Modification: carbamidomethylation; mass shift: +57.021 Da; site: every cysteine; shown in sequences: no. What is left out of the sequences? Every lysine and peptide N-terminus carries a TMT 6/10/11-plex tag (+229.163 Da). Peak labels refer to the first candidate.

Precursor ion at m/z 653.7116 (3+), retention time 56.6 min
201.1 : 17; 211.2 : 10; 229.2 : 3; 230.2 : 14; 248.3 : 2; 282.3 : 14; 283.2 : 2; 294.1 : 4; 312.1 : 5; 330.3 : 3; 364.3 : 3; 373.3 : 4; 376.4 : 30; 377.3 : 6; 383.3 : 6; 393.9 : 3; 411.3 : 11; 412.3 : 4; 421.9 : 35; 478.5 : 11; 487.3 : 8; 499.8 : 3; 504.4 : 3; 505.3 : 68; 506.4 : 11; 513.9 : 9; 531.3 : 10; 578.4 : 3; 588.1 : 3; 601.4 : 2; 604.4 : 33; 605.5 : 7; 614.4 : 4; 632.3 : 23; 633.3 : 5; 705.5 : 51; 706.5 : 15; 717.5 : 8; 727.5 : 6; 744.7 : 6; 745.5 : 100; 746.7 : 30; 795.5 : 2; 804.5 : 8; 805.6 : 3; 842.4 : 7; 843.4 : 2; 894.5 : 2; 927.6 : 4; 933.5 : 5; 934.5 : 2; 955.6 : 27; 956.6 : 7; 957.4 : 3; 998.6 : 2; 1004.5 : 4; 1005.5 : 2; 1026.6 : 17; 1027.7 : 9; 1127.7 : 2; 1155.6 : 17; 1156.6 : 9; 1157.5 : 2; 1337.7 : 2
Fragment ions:
* 376.4 = y1+
* 505.3 = y2+
* 604.4 = y3+
* 705.5 = y4+
* 804.5 = y5+
* 933.5 = y6+
* 1004.5 = y7+
* 531.3 = b2+
* 632.3 = b3+
* 745.5 = b4+
* 842.4 = b5+
* 421.9 = b5++
* 955.6 = b6+
* 478.5 = b6++
* 1026.6 = b7+
* 513.9 = b7++
* 1155.6 = b8+
* 578.4 = b8++
* 487.3 = y2-H2O+
* 614.4 = b3-H2O+
* 727.5 = b4-H2O+
* 717.5 = a4+
* 377.3 = y1+ isotope
* 506.4 = y2+ isotope
* 605.5 = y3+ isotope
* 633.3 = b3+ isotope
* 706.5 = y4+ isotope
* 746.7 = b4+ isotope
* 805.6 = y5+ isotope
* 843.4 = b5+ isotope
* 934.5 = y6+ isotope
* 956.6 = b6+ isotope
* 1005.5 = y7+ isotope
* 1027.7 = b7+ isotope
* 1156.6 = b8+ isotope
Suggested sequence: WDTLPIAEVTVEK
Assignment confidence: 99%
Modified residues: only the fixed ones
Share of listed intensity explained: 81%
Bond coverage: 11 of 12
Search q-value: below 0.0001
Protein match: Endoplasmic reticulum resident protein 27 (Erp27, Q9D8U3)
Location: 232-244
Organism: Mus musculus
Order not shown by the fragments: W1-D2

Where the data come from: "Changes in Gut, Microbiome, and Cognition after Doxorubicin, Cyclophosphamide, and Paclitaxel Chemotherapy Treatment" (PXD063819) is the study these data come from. Sample organism: Mus musculus. enzyme=trypsin. Measurements were performed with Orbitrap Eclipse as the instrument. MS2 resolution: low (0.5 m/z tolerance).